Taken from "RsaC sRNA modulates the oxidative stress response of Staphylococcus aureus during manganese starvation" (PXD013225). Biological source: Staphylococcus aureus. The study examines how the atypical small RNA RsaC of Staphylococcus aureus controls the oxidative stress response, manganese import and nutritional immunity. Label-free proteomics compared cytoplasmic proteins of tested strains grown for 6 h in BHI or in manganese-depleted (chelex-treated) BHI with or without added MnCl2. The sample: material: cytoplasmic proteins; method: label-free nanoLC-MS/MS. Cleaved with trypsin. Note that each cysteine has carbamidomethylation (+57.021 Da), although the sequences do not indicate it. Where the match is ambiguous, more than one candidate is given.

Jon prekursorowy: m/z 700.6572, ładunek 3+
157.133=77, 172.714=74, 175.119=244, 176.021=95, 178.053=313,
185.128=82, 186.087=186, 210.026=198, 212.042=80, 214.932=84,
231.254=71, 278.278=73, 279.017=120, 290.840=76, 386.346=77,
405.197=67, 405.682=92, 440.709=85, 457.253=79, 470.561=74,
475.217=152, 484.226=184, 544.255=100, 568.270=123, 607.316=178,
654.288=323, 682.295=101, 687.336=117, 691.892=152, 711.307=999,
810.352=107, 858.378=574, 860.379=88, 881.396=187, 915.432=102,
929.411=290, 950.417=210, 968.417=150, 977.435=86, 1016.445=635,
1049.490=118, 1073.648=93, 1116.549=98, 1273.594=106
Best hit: QGYNVHQASVSAFGSNYDR
Posterior probability: 90%
Calculated monoisotopic mass: 2098.9457 Da
Precursor error: +1.9 ppm
Bonds covered: 8 of 18
Residues the ladder does not order: Q1-G2, Y3-Q7, A8-V10, S15-D18
Identified fragments: y6 (711.307) | y9 (1016.445) | y7 (858.378) | y5 (654.288) | y8 (929.411) | y1 (175.119) | b8-NH3 (881.396) | b2 (186.087) | b9-H2O(2+) (484.226) | b9-NH3 (968.417) | b7-NH3 (810.352) | y12 (1273.594) | b6-NH3 (682.295) | b5-H2O (544.255) | b7-NH3(2+) (405.682) | y18-H2O(2+) (977.435) | b8-H2O(2+) (440.709)